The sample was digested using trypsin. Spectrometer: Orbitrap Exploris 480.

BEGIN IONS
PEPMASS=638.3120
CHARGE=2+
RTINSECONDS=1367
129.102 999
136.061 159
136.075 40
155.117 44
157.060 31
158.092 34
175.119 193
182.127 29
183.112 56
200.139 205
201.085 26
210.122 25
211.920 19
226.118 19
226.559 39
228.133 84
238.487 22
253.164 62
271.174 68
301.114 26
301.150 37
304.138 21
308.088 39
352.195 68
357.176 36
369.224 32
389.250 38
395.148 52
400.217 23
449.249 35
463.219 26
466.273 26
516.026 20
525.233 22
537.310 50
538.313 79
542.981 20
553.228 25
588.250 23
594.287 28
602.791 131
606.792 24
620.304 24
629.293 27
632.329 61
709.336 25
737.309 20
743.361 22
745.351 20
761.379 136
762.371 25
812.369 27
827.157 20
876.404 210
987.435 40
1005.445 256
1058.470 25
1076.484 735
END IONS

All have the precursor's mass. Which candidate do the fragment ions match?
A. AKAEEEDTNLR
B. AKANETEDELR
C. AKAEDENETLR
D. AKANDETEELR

C

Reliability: 99%
Matched peaks:
158.092 y1-NH3
175.119 y1
182.127 b2-H2O
183.112 b2-NH3
200.139 b2
201.085 int. AE
253.164 b3-H2O
271.174 b3
389.250 y3
400.217 b4
602.791 y10++
632.329 y5
743.361 y6-H2O
761.379 y6
876.404 y7
987.435 y8-H2O
1005.445 y8
1058.470 y9-H2O
1076.484 y9